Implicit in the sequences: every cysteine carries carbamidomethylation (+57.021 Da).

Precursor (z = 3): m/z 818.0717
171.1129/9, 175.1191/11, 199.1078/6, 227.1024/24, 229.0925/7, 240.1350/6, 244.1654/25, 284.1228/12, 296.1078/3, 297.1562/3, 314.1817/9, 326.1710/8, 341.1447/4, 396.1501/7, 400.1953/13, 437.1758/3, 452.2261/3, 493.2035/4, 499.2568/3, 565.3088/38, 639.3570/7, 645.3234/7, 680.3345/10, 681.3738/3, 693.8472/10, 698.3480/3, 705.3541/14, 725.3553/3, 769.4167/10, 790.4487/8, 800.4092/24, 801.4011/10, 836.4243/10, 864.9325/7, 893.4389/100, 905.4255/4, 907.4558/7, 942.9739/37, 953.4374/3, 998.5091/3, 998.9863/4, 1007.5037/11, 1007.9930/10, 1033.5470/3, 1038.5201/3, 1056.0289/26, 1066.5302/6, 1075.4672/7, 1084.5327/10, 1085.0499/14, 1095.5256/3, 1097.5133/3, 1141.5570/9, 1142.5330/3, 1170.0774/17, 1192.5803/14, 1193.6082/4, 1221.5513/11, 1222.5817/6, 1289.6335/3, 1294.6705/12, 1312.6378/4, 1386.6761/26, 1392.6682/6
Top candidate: LGGGGPEVGEGRPPPGMAGVDIYNR
Probability correct: 99%
PTMs: none
Molecular formula: C105H166N32O34S
Calculated mass: 2451.1965 Da
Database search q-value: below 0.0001
Source protein: Piwi (DPMN_150059, A0A9D4J1P3)
Organism: Dreissena polymorpha
Measured neutral mass: 2451.193 Da
Marked peaks:
175.1191 y1
452.2261 y3
565.3088 y4
680.3345 y5
836.4243 y7
907.4558 y8
1095.5256 y10
1192.5803 y11
1289.6335 y12
645.3234 y12 2+
1386.6761 y13
693.8472 y13 2+
800.4092 y15 2+
864.9325 y16 2+
893.4389 y17 2+
942.9739 y18 2+
1007.5037 y19 2+
1056.0289 y20 2+
1084.5327 y21 2+
1141.5570 y23 2+
1170.0774 y24 2+
171.1129 b2
1066.5302 b12
998.9863 y19-NH3 2+
199.1078 PE-CO internal
227.1024 PE internal
229.0925 GGGG internal
284.1228 GPE internal
326.1710 PEV internal
341.1447 GGPE internal
400.1953 GEGR internal

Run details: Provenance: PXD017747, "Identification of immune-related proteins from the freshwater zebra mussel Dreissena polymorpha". The sample under study is from Dreissena polymorpha. Hemolymph centrifuged into hemocytes (Tri-reagent extraction) and plasma (acetone precipitation); short SDS-PAGE migration, single band, trypsin digestion; nanoLC C18 90 min gradient, Q Exactive HF data-dependent Top20, spectral counting. The protease used was trypsin. MS/MS acquired on Q Exactive HF.